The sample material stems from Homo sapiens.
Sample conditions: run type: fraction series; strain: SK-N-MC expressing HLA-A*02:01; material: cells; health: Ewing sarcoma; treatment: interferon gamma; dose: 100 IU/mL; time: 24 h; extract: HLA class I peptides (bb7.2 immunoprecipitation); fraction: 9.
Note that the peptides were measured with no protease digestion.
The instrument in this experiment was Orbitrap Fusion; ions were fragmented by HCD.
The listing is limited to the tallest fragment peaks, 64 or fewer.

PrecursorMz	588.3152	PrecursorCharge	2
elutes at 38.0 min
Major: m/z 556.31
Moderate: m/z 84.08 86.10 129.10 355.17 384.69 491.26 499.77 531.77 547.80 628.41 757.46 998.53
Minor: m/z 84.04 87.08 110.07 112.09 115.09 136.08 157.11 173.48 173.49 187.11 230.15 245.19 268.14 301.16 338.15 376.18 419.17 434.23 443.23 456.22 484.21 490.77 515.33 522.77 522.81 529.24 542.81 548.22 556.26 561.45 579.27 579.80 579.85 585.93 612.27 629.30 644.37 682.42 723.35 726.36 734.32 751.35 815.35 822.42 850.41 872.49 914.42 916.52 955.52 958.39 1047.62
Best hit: RM[Oxidation]DEQRVLL
Match confidence: 90%
Modifications: oxidation on M2; Elemental formula: C48H86N16O16S; Monoisotopic mass: 1174.6128 Da; Precursor mass error: +2.6 ppm; Matched intensity: 53%; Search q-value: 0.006; Stretches of unproven order: R1-M2, Q5-V7
What each peak is: 84.04: immonium E-H2O, 86.10: immonium L/I, 112.09: immonium R-NH3, 245.19: y2, 355.17: b3-CH4SO, 419.17: b3, 484.21: b4-CH4SO, 522.77: b8²⁺, 548.22: b4, 556.31: precursor-CH4SO²⁺, 579.80: precursor-NH3²⁺, 612.27: b5-CH4SO, 628.41: y5, 757.46: y6, 815.35: b6-NH3, 872.49: y7, 914.42: b7-NH3, 955.52: y8-CH4SO